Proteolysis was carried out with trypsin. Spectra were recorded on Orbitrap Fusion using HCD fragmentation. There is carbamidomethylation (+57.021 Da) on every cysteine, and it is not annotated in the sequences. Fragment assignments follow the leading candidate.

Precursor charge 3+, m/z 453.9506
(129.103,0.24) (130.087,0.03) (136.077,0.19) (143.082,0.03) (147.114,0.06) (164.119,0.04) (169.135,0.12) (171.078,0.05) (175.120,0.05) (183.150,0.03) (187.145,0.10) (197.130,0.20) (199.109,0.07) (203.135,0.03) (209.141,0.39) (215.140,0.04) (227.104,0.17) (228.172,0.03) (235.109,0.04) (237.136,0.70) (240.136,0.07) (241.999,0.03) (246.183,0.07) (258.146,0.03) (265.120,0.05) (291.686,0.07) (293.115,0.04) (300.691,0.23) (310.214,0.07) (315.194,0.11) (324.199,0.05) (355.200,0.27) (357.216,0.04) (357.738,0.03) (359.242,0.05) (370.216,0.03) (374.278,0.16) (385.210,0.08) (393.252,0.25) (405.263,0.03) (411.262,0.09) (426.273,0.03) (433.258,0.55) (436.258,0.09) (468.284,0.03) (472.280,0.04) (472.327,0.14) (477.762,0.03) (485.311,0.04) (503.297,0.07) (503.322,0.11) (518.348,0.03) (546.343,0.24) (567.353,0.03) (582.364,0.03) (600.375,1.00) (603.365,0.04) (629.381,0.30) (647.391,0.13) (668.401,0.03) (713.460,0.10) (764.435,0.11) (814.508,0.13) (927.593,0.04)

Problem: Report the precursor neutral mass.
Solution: 1358.830 Da = 3 × (m/z − 1.00728).

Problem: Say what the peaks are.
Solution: 147.114 (y1 +K), 246.183 (y2 +V), 374.278 (y3 +K), 503.322 (y4 +E), 600.375 (y5 +P), 300.691 (y5++), 713.460 (y6 +L), 814.508 (y7 +T), 927.593 (y8 +I), 237.136 (b2 +HV), 433.258 (b4 +PV), 546.343 (b5 +I), 647.391 (b6 +T), 324.199 (b6++), 129.103 (y1-H2O), 130.087 (y1-NH3), 228.172 (y2-H2O), 485.311 (y4-H2O), 582.364 (y5-H2O), 291.686 (y5-H2O++), 629.381 (b6-H2O), 315.194 (b6-H2O++), 209.141 (a2), 405.263 (a4), 518.348 (a5), 169.135 (VP-CO internal), 187.145 (IT-CO internal), 197.130 (VP internal), 199.109 (PE-CO internal), 215.140 (IT internal), 227.104 (PE internal), 240.136 (EK-H2O internal), 258.146 (EK internal), 310.214 (PVI internal), 355.200 (PEK internal), 357.216 (EKV internal), 411.262 (PVIT internal), 468.284 (LPEK internal)

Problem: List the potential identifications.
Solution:
#1 HVPVITLPEKVK: 99%

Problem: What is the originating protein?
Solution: Putative superoxide reductase (KsCSTR_48350, Q1PVQ5, Kuenenia stuttgartiensis), residues 24 to 35.

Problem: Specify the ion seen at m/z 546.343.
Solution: m/z 546.343 is due to b5, that is, the first 5 residues (HVPVI), charge 1+.

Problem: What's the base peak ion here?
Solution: It is y5 at m/z 600.375: the last 5 residues (PEKVK), charge 1+.